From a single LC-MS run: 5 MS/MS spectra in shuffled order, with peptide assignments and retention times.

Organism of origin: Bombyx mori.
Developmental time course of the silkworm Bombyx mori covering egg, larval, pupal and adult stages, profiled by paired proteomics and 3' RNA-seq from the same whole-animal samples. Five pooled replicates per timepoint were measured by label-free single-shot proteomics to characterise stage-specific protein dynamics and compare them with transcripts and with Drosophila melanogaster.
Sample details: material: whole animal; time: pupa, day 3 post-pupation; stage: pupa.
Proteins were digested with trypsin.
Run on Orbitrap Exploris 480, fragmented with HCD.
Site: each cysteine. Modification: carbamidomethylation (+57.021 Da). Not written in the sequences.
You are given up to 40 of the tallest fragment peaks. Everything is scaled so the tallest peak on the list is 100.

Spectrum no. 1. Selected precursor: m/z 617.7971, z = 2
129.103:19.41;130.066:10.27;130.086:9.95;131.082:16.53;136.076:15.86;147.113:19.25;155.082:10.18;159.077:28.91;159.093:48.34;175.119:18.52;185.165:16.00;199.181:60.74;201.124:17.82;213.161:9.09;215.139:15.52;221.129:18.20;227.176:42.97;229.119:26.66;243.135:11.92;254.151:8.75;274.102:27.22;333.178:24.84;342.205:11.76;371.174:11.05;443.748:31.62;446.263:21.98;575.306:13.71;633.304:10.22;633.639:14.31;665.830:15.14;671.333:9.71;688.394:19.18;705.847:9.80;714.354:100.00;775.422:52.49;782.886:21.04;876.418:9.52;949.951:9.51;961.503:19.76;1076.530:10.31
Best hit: TGDWSLEIGEK
P(correct): 0.90
Fragment ions:
ion	m/z
y1-H2O	129.10
y1-NH3	130.09
a2	131.08
y1	147.11
b2	159.08
W immonium	159.09
b3	274.10
y3	333.18
y4	446.26
y5	575.31
y6	688.39
y7	775.42
y8	961.50
y9	1076.53
Retention time: 77.1 min

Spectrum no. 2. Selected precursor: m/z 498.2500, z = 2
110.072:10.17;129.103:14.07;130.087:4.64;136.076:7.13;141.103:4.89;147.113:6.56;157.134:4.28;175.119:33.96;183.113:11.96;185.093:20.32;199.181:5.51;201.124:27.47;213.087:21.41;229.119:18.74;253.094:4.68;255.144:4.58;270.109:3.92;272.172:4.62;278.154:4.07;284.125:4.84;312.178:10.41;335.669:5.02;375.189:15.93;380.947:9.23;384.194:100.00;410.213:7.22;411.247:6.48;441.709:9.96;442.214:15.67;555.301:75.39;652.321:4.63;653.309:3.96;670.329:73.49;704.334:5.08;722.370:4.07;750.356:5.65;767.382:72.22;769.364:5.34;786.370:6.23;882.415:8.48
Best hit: IDPDGSVHR
P(correct): 0.99
Fragment ions:
ion	m/z
H immonium	110.07
y1	175.12
internal DP-CO	185.09
a2	201.12
internal DP	213.09
b2	229.12
internal PDG	270.11
y5++	278.15
y2	312.18
y6++	335.67
y7-H2O++	375.19
y7++	384.19
y3	411.25
y8++	441.71
y5	555.30
y6-H2O	652.32
y6-NH3	653.31
y6	670.33
y7-NH3	750.36
y7	767.38
y8	882.42
Retention time: 26.4 min

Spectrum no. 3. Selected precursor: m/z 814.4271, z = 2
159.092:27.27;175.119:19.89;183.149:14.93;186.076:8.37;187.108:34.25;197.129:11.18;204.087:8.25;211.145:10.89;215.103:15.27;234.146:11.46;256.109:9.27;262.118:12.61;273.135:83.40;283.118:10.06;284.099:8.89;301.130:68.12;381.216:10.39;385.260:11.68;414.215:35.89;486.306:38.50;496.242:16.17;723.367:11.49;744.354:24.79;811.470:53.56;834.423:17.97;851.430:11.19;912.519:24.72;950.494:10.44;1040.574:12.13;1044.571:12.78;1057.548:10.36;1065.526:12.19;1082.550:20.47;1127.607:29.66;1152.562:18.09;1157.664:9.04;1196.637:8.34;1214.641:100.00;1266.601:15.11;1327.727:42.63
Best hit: NWISSQTPLDTPLR
P(correct): 0.99
Fragment ions:
ion	m/z
W immonium	159.09
y1	175.12
internal PL-CO	183.15
internal PL	211.15
a2	273.14
b2-H2O	283.12
b2	301.13
y3	385.26
b3	414.22
y4	486.31
y7	811.47
y8	912.52
y9	1040.57
y10	1127.61
y11-H2O	1196.64
y11	1214.64
y12	1327.73
Retention time: 92.2 min

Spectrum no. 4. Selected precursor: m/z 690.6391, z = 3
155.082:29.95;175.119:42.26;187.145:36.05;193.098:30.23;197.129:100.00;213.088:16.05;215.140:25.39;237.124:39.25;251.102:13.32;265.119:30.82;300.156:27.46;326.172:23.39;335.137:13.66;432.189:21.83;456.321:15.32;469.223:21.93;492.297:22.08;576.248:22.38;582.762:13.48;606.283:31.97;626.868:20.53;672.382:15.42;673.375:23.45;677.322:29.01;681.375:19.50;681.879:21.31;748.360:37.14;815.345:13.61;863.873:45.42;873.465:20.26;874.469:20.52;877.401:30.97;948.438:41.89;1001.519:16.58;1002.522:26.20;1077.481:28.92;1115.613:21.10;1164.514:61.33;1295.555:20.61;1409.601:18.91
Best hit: ITEPGYNMSEAEAAHYMR
P(correct): 0.99
Fragment ions:
ion	m/z
internal PG	155.08
y1	175.12
a2	187.15
b2-H2O	197.13
b2	215.14
b3-H2O	326.17
internal GYN	335.14
internal PGYN	432.19
y3	469.22
y15+++	576.25
y10++	582.76
y4	606.28
y5	677.32
y6	748.36
y14++	815.35
y15++	863.87
y7	877.40
y8	948.44
y9	1077.48
y10	1164.51
y11	1295.56
y12	1409.60
Retention time: 68.8 min

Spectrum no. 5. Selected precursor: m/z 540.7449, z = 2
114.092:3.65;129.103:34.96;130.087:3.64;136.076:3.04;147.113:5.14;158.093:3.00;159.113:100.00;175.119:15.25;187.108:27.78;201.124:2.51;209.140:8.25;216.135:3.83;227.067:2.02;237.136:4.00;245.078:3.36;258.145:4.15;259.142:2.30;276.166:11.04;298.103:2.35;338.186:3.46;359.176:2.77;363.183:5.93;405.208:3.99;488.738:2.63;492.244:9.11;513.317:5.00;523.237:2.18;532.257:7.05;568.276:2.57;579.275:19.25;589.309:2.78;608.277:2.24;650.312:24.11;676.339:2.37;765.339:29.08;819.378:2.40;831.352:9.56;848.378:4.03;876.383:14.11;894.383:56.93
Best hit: SVEDASSETR
P(correct): 0.99
Fragment ions:
ion	m/z
y1-NH3	158.09
a2	159.11
y1	175.12
b2	187.11
internal ED-H2O	227.07
internal ED	245.08
y2-NH3	259.14
y2	276.17
y3	405.21
y4	492.24
y5	579.28
y6	650.31
y7	765.34
y8	894.38
Retention time: 21.2 min